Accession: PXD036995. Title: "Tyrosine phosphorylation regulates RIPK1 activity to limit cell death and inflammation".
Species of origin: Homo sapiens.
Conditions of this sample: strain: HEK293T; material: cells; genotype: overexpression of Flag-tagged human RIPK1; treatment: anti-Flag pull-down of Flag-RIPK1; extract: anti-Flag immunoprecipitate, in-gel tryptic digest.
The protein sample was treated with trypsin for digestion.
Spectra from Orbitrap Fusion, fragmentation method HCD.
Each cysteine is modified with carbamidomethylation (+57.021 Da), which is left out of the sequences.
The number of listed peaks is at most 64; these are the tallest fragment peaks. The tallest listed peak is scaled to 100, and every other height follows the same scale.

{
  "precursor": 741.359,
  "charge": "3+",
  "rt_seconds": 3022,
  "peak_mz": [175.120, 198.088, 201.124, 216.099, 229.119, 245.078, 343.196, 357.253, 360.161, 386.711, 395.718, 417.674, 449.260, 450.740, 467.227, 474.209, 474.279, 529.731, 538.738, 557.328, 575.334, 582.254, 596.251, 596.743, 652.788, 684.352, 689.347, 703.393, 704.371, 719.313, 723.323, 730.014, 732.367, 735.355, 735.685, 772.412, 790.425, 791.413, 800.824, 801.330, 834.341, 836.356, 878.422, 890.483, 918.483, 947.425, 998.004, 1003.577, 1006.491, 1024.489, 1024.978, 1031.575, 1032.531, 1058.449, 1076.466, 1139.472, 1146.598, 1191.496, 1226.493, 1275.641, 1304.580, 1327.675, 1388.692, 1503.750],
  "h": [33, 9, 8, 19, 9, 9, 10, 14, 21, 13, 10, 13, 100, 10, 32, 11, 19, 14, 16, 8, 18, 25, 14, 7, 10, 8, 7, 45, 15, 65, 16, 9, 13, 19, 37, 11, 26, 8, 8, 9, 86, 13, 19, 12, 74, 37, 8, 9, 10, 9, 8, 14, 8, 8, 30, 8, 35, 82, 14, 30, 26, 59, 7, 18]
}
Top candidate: [Formyl]-KLGFTQSQIDEIDHDYER
Posterior probability: 55%
Next best: KLGFT[Formyl]QSQIDEIDHDYER, 15%; KLGFTQS[Formyl]QIDEIDHDYER, 5%
Positional isomers that this scan does not fully resolve.
Neutral mass: 2221.055 Da
Peak labels under the best match: y1 175.120, int QS-H2O 198.088, int ID-CO 201.124, int QS 216.099, int ID 229.119, int DE 245.078, y5^2 360.161, y6^2 417.674, b8-H2O^2 450.740, y3 467.227, b4 474.279, y8-H2O^2 529.731, y8^2 538.738, y4 582.254, y9^2 596.251, y10^2 652.788, y5 719.313, precursor-H2O^3 735.355, precursor-NH3^3 735.685, b7-H2O 772.412, y6 834.341, b15^2 878.422, a8 890.483, b8 918.483, y7 947.425, y17-NH3^2 1024.978, y8-H2O 1058.449, y8 1076.466, y9 1191.496, b11 1275.641, y10 1304.580, b13 1503.750